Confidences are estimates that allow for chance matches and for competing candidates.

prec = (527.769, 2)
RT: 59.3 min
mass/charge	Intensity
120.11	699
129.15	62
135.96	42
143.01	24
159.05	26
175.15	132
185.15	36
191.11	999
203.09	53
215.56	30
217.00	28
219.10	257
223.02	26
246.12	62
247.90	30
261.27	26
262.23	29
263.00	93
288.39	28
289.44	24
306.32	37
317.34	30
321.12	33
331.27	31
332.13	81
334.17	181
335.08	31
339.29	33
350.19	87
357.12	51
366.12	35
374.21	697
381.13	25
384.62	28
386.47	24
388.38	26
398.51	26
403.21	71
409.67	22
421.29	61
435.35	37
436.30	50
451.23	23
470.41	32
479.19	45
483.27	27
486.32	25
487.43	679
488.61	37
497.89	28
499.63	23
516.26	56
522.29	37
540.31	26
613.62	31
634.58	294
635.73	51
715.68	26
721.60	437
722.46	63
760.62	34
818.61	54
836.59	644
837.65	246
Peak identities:
* 120.11 = imm. F
* 175.15 = y1
* 191.11 = a2
* 219.10 = b2
* 246.12 = y2
* 306.32 = a3
* 317.34 = y3
* 334.17 = b3
* 374.21 = y4
* 403.21 = b4-H2O
* 421.29 = b4
* 470.41 = y5-NH3
* 487.43 = y5
* 488.61 = y5 13C
* 634.58 = y6
* 635.73 = y6 13C
* 721.60 = y7
* 722.46 = y7 13C
* 836.59 = y8
* 837.65 = y8 13C
Likeliest peptide: AFDSFIGAAR
Estimated probability: 0.99
Mods: none; Elemental formula: C48H71N13O14; Calculated monoisotopic mass: 1053.5243 Da; Order not shown by the fragments: A1-F2

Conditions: The sample derives from Methylorubrum extorquens PA1. Recorded for this sample: strain: PA1; material: bacterial cells. Enzyme: trypsin. The peptide ions were fragmented by HCD; the mass spectrometer was Orbitrap Fusion. MS2 resolution: low (0.5 m/z tolerance).